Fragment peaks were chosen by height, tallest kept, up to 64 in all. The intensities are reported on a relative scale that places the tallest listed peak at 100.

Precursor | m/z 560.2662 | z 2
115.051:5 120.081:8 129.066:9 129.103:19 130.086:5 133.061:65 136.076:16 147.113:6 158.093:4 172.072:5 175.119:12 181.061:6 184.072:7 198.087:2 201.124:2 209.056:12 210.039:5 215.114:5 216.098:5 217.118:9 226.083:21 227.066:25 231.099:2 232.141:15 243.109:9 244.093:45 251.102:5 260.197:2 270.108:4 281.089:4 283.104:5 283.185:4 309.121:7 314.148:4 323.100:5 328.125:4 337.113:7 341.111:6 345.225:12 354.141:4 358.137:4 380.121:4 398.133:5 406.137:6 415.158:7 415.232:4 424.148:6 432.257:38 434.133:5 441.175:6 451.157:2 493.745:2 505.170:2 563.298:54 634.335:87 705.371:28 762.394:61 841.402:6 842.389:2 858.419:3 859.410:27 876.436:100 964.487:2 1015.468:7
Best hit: DQNGAAMSLGR (prob. 99%)
Modified residues: none; Formula: C43H74N16O17S; Error: +3.6 ppm; Share of listed intensity explained: 69%; Bond coverage: 9 of 10; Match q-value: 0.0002; Organism: Clostridioides difficile; Order not shown by the fragments: D1-Q2
Annotation: int. GA = 129.066, y1-NH3 = 158.093, int. NG = 172.072, y1 = 175.119, int. SL = 201.124, y2-NH3 = 215.114, a2 = 216.098, b2-H2O = 226.083, b2-NH3 = 227.066, y2 = 232.141, int. QN = 243.109, b2 = 244.093, int. NGAA = 314.148, b3-NH3 = 341.111, y3 = 345.225, b3 = 358.137, b4-NH3 = 398.133, b4 = 415.158, y4-NH3 = 415.232, y4 = 432.257, y10-H2O^2+ = 493.745, y5 = 563.298, y6 = 634.335, y7 = 705.371, y8 = 762.394, y9-H2O = 858.419, y9-NH3 = 859.410, y9 = 876.436

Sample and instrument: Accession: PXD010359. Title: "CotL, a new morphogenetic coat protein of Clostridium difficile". The biological material was derived from Clostridioides difficile 630. Sample details: strain: 630; material: spores; extract: total spore proteins, urea 8 M. The proteins underwent trypsin digestion. Measured on Q Exactive HF (HCD).